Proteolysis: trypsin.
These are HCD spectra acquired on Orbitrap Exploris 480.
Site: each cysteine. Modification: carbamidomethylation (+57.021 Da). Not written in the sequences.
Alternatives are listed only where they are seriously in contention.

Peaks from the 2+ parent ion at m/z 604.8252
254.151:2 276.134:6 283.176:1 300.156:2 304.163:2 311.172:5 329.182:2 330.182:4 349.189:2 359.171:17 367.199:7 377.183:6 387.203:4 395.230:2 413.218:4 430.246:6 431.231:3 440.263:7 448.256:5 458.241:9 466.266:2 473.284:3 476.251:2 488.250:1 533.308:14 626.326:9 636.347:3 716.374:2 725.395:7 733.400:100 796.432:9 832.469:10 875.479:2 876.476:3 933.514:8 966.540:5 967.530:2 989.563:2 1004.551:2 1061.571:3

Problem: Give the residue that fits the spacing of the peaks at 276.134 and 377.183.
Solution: Observed difference: 101.049. Matching residue: threonine (T). Residue mass: 101.048.

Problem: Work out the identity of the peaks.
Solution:
y5: 473.28
y6: 636.35
y7: 733.40
y8: 832.47
y9: 933.51
y10: 1004.55
y11: 1061.57
b3: 276.13
b4: 377.18
b5: 476.25
y7-NH3: 716.37
b4-H2O: 359.17
b5-H2O: 458.24
a4: 349.19
a5: 448.26
internal GATV: 329.18
internal PYGVA: 488.25

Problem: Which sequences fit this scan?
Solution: FGATVPYGVAAR (confidence 99%)

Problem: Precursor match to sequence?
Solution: Against the calculated m/z of 604.8248, the error is +0.7 ppm.

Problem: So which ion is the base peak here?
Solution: The ion at m/z 733.400 is y7, corresponding to the last 7 residues (PYGVAAR), charge 1+.

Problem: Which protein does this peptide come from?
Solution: non-specific serine/threonine protein kinase (MXAN_2596, Q1D958), residues 129 to 140.

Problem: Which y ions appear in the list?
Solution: y5, y6, y7, y8, y9, y10 and y11.